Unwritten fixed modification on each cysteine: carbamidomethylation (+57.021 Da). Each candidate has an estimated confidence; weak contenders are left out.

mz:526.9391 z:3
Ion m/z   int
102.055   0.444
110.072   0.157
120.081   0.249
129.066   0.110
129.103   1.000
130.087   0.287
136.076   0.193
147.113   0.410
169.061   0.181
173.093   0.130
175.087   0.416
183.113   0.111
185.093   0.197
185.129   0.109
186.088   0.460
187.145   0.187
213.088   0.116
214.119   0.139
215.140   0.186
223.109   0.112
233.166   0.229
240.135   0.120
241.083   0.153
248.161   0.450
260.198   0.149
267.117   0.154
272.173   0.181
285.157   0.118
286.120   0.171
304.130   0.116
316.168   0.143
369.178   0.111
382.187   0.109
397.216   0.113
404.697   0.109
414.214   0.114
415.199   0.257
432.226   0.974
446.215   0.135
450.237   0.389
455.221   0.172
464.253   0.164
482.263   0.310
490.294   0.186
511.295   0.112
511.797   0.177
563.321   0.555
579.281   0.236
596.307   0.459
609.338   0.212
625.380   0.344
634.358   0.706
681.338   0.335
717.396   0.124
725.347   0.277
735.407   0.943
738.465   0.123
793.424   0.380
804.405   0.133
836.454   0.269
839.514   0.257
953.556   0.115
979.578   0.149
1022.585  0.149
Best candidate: EEKLNETTALW(ox)TK (99%)
Order not fixed by the main ion series: E1-E6
Peak identities:
129.103 → y_1-H2O
432.226 → y_3-H2O
735.407 → y_6
634.358 → y_5
563.321 → y_4
596.307 → b_5-H2O
248.161 → y_2
102.055 → a_1
147.113 → y_1
450.237 → y_3
482.263 → b_4-H2O
130.087 → y_1-NH3
725.347 → b_6-H2O
836.454 → y_7
185.093 → b_3-H2O^2
286.120 → int(W(ox)T-H2O)
241.083 → b_2-H2O
316.168 → int(LW(ox))
173.093 → int(TA)
717.396 → y_6-H2O
304.130 → int(W(ox)T)
369.178 → b_3-H2O
185.129 → int(AL)

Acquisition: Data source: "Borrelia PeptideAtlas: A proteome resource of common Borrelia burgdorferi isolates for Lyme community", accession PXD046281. Sample organism: Borreliella burgdorferi. The sample: run type: fraction series; strain: B31-5A4; extract: total proteome, high pH reversed-phase fractionation; fraction: fraction 12.